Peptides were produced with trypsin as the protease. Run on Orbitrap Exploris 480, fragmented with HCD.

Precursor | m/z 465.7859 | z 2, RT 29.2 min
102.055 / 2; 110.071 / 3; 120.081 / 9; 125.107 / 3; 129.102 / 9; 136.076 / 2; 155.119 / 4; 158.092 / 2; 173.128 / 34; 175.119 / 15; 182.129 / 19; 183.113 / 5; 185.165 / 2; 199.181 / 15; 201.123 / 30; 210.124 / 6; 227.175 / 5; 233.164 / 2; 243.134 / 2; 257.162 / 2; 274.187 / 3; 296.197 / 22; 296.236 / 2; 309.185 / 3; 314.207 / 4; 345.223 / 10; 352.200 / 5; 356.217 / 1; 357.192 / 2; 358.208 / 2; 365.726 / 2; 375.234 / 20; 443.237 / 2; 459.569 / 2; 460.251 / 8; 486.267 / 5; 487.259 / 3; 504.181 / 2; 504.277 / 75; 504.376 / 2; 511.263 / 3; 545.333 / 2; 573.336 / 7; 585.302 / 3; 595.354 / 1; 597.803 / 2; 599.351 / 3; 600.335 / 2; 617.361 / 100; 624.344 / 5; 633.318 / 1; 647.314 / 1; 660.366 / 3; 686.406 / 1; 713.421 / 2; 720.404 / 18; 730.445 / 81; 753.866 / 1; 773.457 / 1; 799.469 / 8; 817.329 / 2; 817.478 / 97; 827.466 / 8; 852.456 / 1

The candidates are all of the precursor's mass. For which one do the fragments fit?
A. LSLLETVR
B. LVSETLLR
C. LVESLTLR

Candidate A. Tally of matched b and y ions: 11 for A, 2 for B and 2 for C.

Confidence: 0.99
Matched peaks: 102.055 Imm-E, 158.092 y1-NH3, 173.128 a2, 175.119 y1, 183.113 b2-H2O, 199.181 int LL-CO, 201.123 b2, 227.175 int LL, 243.134 int LE, 257.162 y2-NH3, 274.187 y2, 296.197 b3-H2O, 309.185 y5++, 314.207 b3, 356.217 int LLE, 358.208 y3-NH3, 365.726 y6++, 375.234 y3, 486.267 y4-H2O, 504.277 y4, 599.351 y5-H2O, 600.335 y5-NH3, 617.361 y5, 713.421 y6-NH3, 730.445 y6, 799.469 y7-H2O, 817.478 y7